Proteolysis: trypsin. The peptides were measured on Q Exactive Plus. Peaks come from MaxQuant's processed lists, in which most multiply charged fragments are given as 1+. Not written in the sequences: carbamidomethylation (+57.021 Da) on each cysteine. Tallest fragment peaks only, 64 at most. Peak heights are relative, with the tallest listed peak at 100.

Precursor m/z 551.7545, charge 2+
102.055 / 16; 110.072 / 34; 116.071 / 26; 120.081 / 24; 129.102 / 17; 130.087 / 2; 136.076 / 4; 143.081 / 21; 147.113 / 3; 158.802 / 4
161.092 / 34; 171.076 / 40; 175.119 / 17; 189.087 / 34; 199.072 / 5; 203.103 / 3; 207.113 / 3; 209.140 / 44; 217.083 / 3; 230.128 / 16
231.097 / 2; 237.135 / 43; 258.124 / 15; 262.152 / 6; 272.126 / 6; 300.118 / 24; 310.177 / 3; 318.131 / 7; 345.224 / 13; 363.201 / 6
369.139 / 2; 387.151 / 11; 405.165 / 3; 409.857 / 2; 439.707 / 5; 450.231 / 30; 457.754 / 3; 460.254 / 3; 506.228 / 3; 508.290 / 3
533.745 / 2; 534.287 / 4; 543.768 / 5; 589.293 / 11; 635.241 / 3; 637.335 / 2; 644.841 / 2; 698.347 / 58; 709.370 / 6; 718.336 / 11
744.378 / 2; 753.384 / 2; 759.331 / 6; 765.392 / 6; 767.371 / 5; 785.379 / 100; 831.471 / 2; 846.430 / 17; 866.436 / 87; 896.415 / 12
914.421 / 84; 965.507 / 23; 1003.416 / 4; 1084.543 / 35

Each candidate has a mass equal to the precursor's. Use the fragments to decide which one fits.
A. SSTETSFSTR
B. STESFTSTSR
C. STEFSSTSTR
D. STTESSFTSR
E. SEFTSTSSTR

The peptide is STESFTSTSR (B).

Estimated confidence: very high, 99%
Marked peaks: 102.055 [immonium E], 120.081 [immonium F], 161.092 [a2+], 171.076 [b2-H2O+], 175.119 [y1+], 189.087 [b2+], 199.072 [int(ES-H2O)], 203.103 [int(TE-CO)], 217.083 [int(ES)], 231.097 [int(TE)], 262.152 [y2+], 300.118 [b3-H2O+], 318.131 [b3+], 363.201 [y3+], 387.151 [b4-H2O+], 405.165 [b4+], 450.231 [y4+], 698.347 [y6+], 767.371 [y7-H2O+], 785.379 [y7+], 896.415 [y8-H2O+], 914.421 [y8+]